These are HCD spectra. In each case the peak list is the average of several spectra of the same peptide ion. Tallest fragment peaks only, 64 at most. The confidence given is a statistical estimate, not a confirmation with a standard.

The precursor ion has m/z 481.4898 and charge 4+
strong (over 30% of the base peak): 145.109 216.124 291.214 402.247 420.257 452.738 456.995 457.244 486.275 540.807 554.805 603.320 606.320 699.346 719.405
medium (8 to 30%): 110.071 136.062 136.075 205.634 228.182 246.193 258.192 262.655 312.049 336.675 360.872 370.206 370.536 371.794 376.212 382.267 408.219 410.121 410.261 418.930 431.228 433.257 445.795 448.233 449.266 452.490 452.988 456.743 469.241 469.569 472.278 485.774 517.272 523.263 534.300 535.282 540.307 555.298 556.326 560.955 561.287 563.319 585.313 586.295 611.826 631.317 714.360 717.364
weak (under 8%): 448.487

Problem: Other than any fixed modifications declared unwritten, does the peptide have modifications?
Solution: Yes, an iTRAQ 4-plex tag on the N-terminus, an iTRAQ 4-plex tag on K5, phosphorylation on S8 and an iTRAQ 4-plex tag on K11.

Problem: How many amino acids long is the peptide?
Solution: Peptide length = 11 residues.

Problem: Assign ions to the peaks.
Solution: 291.214 y1; 420.257 y2; 534.300 y3; 258.192 b1; 699.346 b4; 486.275 b5++; 554.805 b6++; 370.206 b6+++; 611.826 b7++; 408.219 b7+++; 402.247 y2-H2O; 517.272 y3-NH3; 603.320 y4-H3PO4; 717.364 y5-H3PO4; 556.326 a3; 456.995 p-H3PO4++++; 382.267 int K[iTRAQ4plex]H-CO; 410.261 int K[iTRAQ4plex]H; 714.360 int YYDK[iTRAQ4plex]; 110.071 H immonium; 136.075 Y immonium; 145.109 whole tag; 457.244 p-H3PO4++++ iso1; 555.298 b6++ iso1

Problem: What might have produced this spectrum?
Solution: [iTRAQ4plex]-IYYDK[iTRAQ4plex]HNS[Phospho]NEK[iTRAQ4plex]
P(correct): 99%
Also possible: none in contention

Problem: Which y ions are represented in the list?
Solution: y1, y2 and y3.

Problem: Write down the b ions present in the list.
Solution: b1, b4, b5, b6 and b7.

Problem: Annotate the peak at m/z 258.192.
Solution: The identity of the m/z 258.192 peak is b1: the first residue (I), charge 1+.